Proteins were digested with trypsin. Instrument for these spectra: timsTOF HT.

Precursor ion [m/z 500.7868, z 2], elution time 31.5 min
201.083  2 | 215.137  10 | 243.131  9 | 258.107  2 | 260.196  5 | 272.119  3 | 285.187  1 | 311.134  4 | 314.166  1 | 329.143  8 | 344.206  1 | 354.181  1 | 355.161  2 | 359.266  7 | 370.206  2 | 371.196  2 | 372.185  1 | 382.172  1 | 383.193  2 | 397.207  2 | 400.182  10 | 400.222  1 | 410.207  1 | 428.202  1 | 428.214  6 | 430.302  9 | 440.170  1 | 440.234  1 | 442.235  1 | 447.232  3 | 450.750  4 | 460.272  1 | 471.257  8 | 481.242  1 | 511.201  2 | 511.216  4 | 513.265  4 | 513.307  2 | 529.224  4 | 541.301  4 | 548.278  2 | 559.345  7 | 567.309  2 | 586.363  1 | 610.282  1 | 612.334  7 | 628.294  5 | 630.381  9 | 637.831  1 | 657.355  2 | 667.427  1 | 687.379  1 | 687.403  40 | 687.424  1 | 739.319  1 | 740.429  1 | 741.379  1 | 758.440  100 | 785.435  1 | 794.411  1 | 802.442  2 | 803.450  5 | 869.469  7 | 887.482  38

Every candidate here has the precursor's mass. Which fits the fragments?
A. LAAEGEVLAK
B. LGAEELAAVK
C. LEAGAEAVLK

C, sequence LEAGAEAVLK.

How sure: very strong
Explained peaks: [(215.137, "a(2)"), (243.131, "b(2)"), (258.107, "int. EAG"), (260.196, "y(2)"), (314.166, "b(3)"), (329.143, "int. EAGA"), (344.206, "y(7)++"), (359.266, "y(3)"), (371.196, "b(4)"), (430.302, "y(4)"), (442.235, "b(5)"), (559.345, "y(5)"), (630.381, "y(6)"), (687.403, "y(7)"), (740.429, "y(8)-H2O"), (741.379, "b(8)"), (758.440, "y(8)"), (869.469, "y(9)-H2O"), (887.482, "y(9)")]